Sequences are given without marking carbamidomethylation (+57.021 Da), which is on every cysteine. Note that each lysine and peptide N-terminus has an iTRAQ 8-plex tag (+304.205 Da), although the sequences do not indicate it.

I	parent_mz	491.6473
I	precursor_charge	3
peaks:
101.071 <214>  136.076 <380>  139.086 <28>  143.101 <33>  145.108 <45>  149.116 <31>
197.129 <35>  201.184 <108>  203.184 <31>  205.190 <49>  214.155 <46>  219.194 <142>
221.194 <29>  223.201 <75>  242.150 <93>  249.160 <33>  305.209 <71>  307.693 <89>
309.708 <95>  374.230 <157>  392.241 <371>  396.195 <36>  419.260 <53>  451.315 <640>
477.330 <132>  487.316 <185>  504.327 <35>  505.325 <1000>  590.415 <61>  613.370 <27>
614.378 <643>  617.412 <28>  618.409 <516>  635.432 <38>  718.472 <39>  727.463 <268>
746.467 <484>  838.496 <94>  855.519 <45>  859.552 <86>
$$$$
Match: SIIQLYK
P(correct): 99%
Other candidates: none
Chemical formula: C55[13C]14H117N15[15N]2O17; Theoretical neutral mass: 1471.9224 Da; Share of listed intensity explained: 83%; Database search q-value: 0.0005; Taxon: Phaeodactylum tricornutum; Measured neutral mass: 1471.920 Da
Peaks accounted for:
505.325,b2
614.378,y2
451.315,y1
618.409,b3
746.467,b4
136.076,imm. Y
392.241,b1
727.463,y3
101.071,imm. Q
487.316,b2-H2O
477.330,a2
838.496,y4-NH3
242.150,int. IQ
307.693,y2++
859.552,b5
305.209,tag ion
590.415,a3
214.155,int. IQ-CO
855.519,y4
718.472,a4

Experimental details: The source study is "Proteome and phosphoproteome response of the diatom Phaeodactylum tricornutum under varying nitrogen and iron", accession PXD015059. organism=Phaeodactylum tricornutum. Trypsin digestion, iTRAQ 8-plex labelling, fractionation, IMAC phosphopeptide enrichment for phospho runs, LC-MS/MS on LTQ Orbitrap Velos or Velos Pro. Sample details: material: cells. For digestion, trypsin was used. Spectra from LTQ Orbitrap Velos.